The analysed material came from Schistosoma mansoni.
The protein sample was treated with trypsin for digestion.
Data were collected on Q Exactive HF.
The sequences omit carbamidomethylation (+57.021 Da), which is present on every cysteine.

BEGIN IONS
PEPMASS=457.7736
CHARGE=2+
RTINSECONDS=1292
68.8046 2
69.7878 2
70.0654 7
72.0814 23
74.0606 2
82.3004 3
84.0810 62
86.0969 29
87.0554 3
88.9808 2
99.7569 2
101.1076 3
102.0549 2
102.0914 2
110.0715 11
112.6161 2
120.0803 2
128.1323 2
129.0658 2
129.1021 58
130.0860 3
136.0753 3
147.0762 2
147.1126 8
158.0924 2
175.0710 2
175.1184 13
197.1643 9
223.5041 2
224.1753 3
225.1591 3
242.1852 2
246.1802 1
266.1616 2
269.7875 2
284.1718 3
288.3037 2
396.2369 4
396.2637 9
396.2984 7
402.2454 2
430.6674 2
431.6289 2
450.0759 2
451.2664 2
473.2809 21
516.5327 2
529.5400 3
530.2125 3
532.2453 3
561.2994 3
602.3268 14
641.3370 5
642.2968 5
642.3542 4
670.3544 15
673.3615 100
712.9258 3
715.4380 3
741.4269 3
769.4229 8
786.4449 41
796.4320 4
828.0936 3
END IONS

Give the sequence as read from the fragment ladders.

The neutral mass of the precursor (m/z 457.7736, 2+) is 913.533 Da.

y series, reading in from the C-terminus, initial value water plus a proton (19.018):
y1 175.1184: +156.1006 = R
y? 402.2454: +227.1270 = a gap consistent with A + R, or L/I + N, or Q + V
y? 473.2809: +71.0355 = A
y? 602.3268: +129.0459 = E
y? 673.3615: +71.0347 = A
y? 786.4449: +113.0834 = L/I
Beyond the last y ion, up to the whole peptide (MH+): 128.10 = K

Together the steps give KLAEA[227.1270]R, with each open stretch written as its mass. Mass does not tell L from I, so L stands for either.

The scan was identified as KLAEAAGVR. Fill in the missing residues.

227.1270: AGV, 227.127 by calculation
The whole peptide comes to 913.535 Da, against 913.533 measured.

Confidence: 0.99
Assignments:
mz,ion
72.0814,imm(V)
84.0810,imm(K-NH3)
86.0969,imm(L/I)
101.1076,a1
102.0549,imm(E)
129.0658,int(AG)
158.0924,y1-NH3
175.1184,y1
224.1753,b2-H2O
225.1591,b2-NH3
242.1852,b2
402.2454,y4
473.2809,y5
602.3268,y6
673.3615,y7
769.4229,y8-NH3
786.4449,y8